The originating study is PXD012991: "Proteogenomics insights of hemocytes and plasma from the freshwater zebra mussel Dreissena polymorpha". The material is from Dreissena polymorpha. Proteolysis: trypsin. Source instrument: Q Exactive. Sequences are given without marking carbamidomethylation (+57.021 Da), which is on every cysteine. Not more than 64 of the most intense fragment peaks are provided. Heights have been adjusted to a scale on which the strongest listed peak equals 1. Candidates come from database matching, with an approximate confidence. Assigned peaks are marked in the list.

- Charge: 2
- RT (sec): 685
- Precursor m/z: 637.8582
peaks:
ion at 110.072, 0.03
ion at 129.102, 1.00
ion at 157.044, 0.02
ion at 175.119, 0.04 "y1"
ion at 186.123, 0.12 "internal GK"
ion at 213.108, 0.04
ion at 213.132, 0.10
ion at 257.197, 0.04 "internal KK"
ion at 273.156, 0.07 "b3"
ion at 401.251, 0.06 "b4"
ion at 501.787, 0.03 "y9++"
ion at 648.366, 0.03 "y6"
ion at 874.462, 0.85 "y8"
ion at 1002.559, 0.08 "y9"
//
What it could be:
1) SGKKPETTALSR, probable
Modifications: none | Formula: C53H95N17O19 | Monoisotopic mass: 1273.6990 Da | Mass error: +2.2 ppm | Backbone bonds with an ion: 4 of 11 | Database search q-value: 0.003 | Precursor neutral mass: 1273.702 Da | Residues the ladder does not order: S1-K3, P5-E6, T7-S11